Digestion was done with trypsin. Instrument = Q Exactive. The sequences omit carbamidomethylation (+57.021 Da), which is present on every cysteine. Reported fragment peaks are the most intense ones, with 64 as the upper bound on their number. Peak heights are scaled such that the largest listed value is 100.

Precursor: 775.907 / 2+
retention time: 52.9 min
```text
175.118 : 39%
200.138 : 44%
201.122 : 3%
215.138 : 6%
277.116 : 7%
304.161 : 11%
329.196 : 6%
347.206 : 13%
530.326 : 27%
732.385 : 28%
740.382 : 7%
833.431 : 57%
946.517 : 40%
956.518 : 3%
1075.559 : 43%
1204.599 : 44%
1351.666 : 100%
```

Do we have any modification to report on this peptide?
None.

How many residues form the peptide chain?
Number of residues: 13.

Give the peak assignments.
175.118 = y1 +R, 304.161 = y2 +E, 530.326 = y4 +LL, 732.385 = y6 +SD, 833.431 = y7 +T, 946.517 = y8 +L, 1075.559 = y9 +E, 1204.599 = y10 +E, 1351.666 = y11 +F, 740.382 = y12^2 +K, 200.138 = b2 +AK, 347.206 = b3 +F, 329.196 = b3-H2O, 215.138 = int LT, 277.116 = int FE

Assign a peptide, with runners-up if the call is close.
AKFEELTSDLLER (confidence 99%)